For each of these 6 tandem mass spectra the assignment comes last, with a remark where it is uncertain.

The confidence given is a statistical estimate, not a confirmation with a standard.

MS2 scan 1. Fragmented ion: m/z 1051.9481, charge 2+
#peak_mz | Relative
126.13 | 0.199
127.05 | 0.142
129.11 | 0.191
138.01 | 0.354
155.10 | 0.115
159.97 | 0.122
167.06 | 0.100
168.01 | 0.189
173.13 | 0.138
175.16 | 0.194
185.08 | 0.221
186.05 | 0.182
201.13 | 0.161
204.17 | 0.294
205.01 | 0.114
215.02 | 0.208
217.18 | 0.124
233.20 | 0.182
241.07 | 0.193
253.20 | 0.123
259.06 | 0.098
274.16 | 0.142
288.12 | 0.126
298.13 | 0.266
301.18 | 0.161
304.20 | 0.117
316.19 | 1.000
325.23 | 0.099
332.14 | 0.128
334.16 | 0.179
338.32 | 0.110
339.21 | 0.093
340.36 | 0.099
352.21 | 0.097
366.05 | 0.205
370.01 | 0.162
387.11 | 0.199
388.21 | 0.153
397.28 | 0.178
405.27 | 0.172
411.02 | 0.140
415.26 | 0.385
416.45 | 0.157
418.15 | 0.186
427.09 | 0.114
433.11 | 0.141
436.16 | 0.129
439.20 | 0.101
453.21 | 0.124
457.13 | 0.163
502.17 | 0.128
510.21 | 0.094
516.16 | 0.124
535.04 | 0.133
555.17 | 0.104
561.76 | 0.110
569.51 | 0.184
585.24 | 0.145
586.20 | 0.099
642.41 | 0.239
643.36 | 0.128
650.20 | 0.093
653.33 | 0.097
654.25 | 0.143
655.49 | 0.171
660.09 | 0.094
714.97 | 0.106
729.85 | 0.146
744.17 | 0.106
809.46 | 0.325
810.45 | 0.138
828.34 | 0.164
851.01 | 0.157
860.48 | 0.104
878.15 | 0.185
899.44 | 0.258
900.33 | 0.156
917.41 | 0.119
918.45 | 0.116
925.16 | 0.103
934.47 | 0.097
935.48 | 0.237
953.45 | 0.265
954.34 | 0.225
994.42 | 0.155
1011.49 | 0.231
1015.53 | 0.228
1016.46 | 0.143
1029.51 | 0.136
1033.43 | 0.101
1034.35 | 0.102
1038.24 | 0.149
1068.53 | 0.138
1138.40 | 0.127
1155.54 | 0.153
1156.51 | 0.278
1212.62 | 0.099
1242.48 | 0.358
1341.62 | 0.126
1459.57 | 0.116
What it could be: not identified

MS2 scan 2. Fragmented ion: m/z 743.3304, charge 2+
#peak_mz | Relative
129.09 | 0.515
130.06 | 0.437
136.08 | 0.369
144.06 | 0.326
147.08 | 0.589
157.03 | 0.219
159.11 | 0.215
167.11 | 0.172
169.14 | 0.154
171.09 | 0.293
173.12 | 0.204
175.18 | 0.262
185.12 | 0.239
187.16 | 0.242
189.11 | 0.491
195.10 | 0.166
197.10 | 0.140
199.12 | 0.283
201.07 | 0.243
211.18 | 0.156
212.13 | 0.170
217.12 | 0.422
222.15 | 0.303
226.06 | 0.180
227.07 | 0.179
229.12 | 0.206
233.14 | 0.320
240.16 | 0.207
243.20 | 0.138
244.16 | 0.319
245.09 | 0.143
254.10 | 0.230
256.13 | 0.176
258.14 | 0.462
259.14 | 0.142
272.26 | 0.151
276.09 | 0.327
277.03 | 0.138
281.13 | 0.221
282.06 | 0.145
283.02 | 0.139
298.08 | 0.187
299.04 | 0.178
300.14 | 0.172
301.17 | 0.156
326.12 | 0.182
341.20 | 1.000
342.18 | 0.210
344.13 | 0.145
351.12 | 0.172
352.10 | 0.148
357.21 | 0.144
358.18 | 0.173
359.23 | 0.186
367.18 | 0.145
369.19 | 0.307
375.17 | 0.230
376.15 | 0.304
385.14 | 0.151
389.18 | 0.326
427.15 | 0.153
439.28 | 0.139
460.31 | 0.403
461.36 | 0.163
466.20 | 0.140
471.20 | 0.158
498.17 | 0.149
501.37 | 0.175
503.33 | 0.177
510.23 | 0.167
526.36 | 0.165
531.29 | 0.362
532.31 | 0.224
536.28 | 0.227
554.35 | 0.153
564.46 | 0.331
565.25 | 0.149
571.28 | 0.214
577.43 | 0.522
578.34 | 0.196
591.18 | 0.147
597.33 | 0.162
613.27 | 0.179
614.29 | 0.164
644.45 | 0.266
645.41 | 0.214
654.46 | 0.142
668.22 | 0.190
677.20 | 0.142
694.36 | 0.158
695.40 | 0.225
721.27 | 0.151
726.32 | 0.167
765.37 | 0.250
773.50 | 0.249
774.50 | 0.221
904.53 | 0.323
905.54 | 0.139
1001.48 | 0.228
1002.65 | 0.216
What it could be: {"DTTS(ph)PMELAALEK": "good", "DTT(ph)SPMELAALEK": "speculative"}
Taxon: Mus musculus
Ions assigned (best match): y1-H2O 129.09; y1 147.08; a2 189.11; b2-H2O 199.12; b2 217.12; y2 276.09; y3 389.18; y4 460.31; y4 13C 461.36; y5 531.29; y6 644.45; prec-H3PO4²⁺ 694.36; y7 773.50; y8 904.53; y8 13C 905.54; y9 1001.48

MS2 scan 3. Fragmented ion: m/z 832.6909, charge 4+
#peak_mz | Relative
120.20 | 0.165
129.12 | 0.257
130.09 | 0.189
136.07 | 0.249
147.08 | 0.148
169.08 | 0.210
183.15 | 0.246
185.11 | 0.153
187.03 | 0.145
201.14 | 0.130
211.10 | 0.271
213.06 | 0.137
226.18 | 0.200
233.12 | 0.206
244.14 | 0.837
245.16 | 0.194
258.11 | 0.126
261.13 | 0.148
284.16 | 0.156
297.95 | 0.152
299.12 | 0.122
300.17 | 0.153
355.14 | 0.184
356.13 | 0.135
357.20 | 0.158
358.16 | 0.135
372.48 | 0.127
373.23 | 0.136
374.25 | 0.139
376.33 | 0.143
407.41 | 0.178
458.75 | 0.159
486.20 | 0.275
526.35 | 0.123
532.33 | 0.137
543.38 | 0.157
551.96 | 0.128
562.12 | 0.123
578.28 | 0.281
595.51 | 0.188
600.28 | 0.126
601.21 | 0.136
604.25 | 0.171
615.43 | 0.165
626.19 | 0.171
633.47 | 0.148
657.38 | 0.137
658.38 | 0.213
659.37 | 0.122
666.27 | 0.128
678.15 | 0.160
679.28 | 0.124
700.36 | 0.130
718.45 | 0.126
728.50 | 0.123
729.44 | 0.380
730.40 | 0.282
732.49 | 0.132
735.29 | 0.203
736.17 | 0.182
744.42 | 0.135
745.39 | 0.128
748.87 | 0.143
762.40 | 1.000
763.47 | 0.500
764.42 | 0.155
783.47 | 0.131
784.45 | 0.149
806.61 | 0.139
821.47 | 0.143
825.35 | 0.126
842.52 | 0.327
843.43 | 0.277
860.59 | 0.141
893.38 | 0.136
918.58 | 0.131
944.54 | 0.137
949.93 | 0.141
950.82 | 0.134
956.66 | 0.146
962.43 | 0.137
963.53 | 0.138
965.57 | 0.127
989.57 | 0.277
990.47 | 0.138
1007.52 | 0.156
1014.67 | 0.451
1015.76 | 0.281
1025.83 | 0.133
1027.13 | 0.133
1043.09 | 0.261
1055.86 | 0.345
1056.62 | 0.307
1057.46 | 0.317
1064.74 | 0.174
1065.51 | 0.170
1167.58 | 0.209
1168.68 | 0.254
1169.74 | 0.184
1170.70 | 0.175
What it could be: {"RGPPVATT(ph)PPLPPHLSAEETPLFLADSVIPK": "fair", "RGPPVATTPPLPPHLS(ph)AEETPLFLADSVIPK": "speculative", "RGPPVAT(ph)TPPLPPHLSAEETPLFLADSVIPK": "speculative"}
Taxon: Mus musculus
Ions assigned (best match): F immonium 120.20; a1 or y1-H2O 129.12; y1 147.08; y2-H2O 226.18; y2 244.14; y3 357.20; y5-NH3 526.35; y5 543.38; b6 578.28; y6 658.38; y7 729.44; b8-H3PO4 762.40; b8-H3PO4 13C 763.47; b15²⁺ or y15-H2O²⁺ 806.61; y8 842.52; b18²⁺ 949.93; b19-H3PO4²⁺ 965.57; y9 989.57; y9 13C 990.47; b19²⁺ 1014.67; b11 1167.58

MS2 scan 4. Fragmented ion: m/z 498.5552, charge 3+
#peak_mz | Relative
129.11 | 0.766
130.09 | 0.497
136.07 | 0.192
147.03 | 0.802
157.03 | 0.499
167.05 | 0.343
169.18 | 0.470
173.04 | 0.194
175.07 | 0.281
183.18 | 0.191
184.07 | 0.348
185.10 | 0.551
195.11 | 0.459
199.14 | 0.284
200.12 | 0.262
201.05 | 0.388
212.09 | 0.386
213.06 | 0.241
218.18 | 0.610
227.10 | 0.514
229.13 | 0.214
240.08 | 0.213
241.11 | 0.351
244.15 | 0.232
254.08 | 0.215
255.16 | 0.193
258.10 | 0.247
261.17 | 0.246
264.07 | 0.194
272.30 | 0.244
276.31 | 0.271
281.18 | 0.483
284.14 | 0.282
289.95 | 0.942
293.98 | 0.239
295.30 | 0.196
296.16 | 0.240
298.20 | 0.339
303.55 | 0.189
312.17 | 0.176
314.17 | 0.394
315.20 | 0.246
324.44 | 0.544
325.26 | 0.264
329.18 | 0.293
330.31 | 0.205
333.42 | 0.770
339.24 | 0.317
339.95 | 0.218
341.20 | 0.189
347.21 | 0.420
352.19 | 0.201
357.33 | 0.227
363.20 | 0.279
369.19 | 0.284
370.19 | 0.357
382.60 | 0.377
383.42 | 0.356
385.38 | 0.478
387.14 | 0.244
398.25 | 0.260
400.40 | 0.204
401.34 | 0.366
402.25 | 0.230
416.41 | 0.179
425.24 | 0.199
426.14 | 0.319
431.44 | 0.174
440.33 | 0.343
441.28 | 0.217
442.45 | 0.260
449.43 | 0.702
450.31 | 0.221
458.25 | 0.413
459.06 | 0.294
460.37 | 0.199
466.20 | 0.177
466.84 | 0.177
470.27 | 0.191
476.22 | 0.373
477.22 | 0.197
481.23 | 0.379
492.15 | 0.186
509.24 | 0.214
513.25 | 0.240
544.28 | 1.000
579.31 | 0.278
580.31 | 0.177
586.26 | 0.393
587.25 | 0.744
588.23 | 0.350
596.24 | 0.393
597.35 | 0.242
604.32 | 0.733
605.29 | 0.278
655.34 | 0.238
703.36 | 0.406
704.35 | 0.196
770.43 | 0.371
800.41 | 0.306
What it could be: {"SPEAQT(ph)PVQEEAK": "firm"}
Taxon: Mus musculus
Ions assigned: y1-H2O 129.11; y1 147.03; a2 157.03; b2 185.10; y2 218.18; b3-H2O 296.16; b3 314.17; y3-H2O 329.18; y3 347.21; y6²⁺ 352.19; prec-H3PO4³⁺ 466.20; y4 476.22; b5 513.25; y5 604.32; y5 13C 605.29; y11²⁺ 655.34; y6 703.36; y6 13C 704.35; y7 800.41

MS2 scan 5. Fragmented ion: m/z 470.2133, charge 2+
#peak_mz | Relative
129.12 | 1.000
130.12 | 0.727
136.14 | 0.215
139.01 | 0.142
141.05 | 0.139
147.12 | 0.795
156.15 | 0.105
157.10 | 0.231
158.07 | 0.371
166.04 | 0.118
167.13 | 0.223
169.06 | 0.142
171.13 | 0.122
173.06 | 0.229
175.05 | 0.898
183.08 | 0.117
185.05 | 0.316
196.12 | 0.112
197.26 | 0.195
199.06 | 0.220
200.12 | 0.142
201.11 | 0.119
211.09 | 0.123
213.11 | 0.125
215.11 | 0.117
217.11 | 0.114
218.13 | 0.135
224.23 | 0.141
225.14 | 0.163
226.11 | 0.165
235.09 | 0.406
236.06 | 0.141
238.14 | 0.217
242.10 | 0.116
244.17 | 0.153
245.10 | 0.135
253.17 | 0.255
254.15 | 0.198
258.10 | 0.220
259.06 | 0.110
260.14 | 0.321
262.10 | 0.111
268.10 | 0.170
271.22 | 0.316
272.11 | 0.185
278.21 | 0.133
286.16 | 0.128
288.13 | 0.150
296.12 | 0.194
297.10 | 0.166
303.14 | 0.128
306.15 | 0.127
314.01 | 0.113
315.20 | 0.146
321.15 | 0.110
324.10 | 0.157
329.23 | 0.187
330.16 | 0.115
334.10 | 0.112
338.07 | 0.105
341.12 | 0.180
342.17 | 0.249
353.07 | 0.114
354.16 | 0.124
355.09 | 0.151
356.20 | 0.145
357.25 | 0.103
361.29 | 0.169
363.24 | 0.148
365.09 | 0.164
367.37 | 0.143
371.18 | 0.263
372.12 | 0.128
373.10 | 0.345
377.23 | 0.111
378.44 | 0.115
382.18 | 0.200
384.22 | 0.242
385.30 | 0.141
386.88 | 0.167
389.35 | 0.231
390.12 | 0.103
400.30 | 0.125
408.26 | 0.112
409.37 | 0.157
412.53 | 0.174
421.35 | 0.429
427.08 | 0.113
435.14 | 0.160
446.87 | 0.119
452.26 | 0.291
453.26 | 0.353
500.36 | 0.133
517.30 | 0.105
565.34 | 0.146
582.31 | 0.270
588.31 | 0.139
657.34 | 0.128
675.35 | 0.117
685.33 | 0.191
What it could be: {"S(ph)PSAQELK": "good", "SPS(ph)AQELK": "speculative"}
Taxon: Mus musculus
Ions assigned (best match): y1-H2O 129.12; y1 147.12; b2-H3PO4 167.13; y2 260.14; a3 324.10; b3-H2O 334.10; y3 389.35; prec-H3PO4²⁺ 421.35; b5-H3PO4 453.26; y4 517.30; b6-H3PO4 582.31; y5 588.31; y6 675.35

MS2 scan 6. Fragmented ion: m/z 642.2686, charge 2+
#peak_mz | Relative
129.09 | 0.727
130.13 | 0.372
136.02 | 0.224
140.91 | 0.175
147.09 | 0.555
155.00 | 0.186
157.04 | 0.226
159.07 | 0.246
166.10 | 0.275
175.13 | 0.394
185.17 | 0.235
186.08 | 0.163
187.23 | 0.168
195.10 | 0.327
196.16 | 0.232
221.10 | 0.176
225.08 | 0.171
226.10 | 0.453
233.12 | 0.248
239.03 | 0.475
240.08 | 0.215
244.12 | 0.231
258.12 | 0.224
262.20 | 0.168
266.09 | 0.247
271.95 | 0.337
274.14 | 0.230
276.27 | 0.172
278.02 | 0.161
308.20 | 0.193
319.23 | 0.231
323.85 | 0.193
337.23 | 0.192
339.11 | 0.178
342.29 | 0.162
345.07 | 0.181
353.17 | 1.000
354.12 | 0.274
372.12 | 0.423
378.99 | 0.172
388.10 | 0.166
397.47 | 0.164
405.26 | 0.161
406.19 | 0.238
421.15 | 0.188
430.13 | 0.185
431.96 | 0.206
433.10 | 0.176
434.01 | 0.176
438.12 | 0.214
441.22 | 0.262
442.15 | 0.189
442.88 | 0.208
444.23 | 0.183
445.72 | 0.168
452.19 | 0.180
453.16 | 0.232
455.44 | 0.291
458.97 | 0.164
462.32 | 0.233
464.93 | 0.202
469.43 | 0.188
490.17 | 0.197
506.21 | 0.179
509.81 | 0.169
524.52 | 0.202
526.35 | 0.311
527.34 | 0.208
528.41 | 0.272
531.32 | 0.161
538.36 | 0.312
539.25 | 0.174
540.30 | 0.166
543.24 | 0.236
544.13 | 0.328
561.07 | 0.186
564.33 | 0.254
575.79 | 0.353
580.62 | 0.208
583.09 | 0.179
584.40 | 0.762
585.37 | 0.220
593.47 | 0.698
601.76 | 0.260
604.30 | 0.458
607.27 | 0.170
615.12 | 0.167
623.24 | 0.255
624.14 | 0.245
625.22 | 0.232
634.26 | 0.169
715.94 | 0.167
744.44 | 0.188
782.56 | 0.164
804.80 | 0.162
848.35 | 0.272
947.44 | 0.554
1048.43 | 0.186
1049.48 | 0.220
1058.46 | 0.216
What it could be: {"HTVDEYS(ph)PQK": "firm"}
Taxon: Mus musculus
Ions assigned: y1-H2O 129.09; Y immonium 136.02; y1 147.09; b2-H2O 221.10; b2 239.03; y2-NH3 258.12; y3 372.12; y4-H3PO4 441.22; b4 453.16; prec-H3PO4²⁺ 593.47; y5-H3PO4 604.30; y7-H3PO4 848.35; y8-H3PO4 947.44; y9-H3PO4 1048.43

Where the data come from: Sample from Mus musculus. Instrument of acquisition: Orbitrap Fusion Lumos. The fragment scans are low resolution (about ±0.5 m/z).